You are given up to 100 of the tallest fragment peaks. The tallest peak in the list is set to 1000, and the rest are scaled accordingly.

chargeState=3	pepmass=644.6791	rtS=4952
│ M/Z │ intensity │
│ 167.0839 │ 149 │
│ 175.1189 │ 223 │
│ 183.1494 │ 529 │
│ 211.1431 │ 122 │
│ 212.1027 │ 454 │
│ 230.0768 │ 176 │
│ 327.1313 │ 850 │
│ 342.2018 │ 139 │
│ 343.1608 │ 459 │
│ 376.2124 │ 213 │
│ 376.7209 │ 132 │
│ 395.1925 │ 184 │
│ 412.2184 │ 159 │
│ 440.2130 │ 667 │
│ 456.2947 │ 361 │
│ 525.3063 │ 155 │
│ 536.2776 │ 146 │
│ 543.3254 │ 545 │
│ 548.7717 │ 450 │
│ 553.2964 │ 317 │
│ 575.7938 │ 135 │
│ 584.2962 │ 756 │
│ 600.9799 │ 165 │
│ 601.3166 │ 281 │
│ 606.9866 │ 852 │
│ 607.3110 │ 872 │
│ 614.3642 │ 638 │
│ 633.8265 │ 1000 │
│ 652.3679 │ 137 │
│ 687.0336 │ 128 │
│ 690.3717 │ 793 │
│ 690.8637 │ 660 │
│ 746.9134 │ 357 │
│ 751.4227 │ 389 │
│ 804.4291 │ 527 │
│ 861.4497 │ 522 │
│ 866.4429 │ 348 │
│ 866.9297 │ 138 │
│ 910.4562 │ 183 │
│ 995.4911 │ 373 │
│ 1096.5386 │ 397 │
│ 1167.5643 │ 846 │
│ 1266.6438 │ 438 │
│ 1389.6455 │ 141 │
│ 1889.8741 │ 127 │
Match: LPNDLLVATEDHASPLAR (prob. 0.99)
Mods: none | Chemical formula: C84H138N24O28 | Calculated monoisotopic mass: 1931.0112 Da | Matched intensity: 81% | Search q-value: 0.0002 | Protein match: Peptidase M16 N-terminal domain-containing protein (RvY_13444-1, A0A1D1VMU6) | Position in protein: 65-82 | Observed mass: 1931.015 Da | Residues the ladder does not order: P15-A17
Fragment ions: y1+ at 175.1189; y4+ at 456.2947; y5+ at 543.3254; y6+ at 614.3642; y7+ at 751.4227; y7++ at 376.2124; y8+ at 866.4429; y9+ at 995.4911; y10+ at 1096.5386; y10++ at 548.7717; y11+ at 1167.5643; y11++ at 584.2962; y12+ at 1266.6438; y12++ at 633.8265; y13++ at 690.3717; y14++ at 746.9134; y15++ at 804.4291; y16++ at 861.4497; y17+++ at 606.9866; b2+ at 211.1431; b4+ at 440.2130; b5+ at 553.2964; y5-H2O+ at 525.3063; b5-NH3+ at 536.2776; a2+ at 183.1494; a4+ at 412.2184; internal PN at 212.1027; internal ND at 230.0768; internal PND at 327.1313; internal DLL at 342.2018; internal NDL at 343.1608; internal PNDLLV at 652.3679

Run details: Species listed for the study: Ramazzottius varieornatus and Hypsibius exemplaris. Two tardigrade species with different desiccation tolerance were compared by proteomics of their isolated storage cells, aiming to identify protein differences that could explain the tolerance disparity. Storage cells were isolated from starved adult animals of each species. Conditions of this sample: material: storage cells; treatment: starved 48 h. Proteins were cut into peptides with trypsin. Data were collected with HCD fragmentation on Orbitrap Exploris 480.